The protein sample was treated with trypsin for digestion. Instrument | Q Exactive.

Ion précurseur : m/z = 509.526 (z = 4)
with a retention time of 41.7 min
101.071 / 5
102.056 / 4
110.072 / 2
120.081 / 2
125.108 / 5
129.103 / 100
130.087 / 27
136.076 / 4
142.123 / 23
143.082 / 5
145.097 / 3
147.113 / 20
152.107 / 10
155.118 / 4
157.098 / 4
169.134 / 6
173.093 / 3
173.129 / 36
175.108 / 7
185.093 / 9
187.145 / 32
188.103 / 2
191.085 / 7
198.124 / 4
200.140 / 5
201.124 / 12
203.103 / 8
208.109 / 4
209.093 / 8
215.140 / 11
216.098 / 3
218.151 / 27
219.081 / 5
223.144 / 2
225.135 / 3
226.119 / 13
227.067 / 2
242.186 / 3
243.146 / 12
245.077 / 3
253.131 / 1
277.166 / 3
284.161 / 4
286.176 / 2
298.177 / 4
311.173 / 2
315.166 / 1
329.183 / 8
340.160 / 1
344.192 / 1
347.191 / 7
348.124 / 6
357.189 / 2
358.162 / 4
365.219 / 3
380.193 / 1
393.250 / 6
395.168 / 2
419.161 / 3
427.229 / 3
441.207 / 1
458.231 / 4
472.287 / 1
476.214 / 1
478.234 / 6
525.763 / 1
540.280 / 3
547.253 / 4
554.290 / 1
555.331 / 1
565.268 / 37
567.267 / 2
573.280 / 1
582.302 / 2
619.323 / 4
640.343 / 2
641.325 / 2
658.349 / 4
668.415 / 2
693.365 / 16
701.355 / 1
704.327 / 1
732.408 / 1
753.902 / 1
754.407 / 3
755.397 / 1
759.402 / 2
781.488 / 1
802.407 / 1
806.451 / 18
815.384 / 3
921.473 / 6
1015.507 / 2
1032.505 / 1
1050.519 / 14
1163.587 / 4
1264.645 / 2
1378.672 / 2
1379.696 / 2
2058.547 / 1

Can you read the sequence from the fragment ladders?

The precursor m/z of 509.526 at charge 4+ translates to a neutral mass of 2034.075 Da.

y series, read from the C-terminus, beginning at water plus a proton (19.018):
y1 147.113: +128.095 = K
y2 218.151: +71.038 = A
y3 347.191: +129.040 = E
y4 478.234: +131.043 = M
y5 565.268: +87.034 = S
y6 693.365: +128.097 = K
y7 806.451: +113.086 = L/I
y8 921.473: +115.022 = D
y9 1050.519: +129.046 = E
y10 1163.587: +113.068 = L/I
y11 1264.645: +101.058 = T
y12 1378.672: +114.027 = N
From the end of the y ladder to the whole peptide (MH+): 656.41 = an open gap

The steps fix [656.41 Da]NTLEDLKSMEAK, where a mass stands for residues that they leave open. Leu and Ile weigh the same, so both are written L.

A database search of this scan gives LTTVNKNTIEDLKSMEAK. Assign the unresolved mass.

The gap of 656.41 is LTTVNK, calculated 656.386.
Total: 2034.067 Da calculated, 2034.075 Da from the precursor.

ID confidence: secure
Annotation: 147.113 y1; 218.151 y2; 347.191 y3; 478.234 y4; 565.268 y5; 693.365 y6; 806.451 y7; 921.473 y8; 1050.519 y9; 525.763 y9^2; 1163.587 y10; 582.302 y10^2; 1264.645 y11; 1378.672 y12; 753.902 y13^2; 641.325 y17^3; 215.140 b2; 129.103 y1-18; 130.087 y1-17; 200.140 y2-18; 201.124 y2-17; 329.183 y3-18; 547.253 y5-18; 1032.505 y9-18; 802.407 y14-17^2; 298.177 b3-18; 754.407 b7-17; 187.145 a2; 315.166 int(TVN); 344.192 int(KNT); 348.124 int(SME); 357.189 int(NKN); 358.162 int(IED); 419.161 int(SMEA); 102.056 immonium E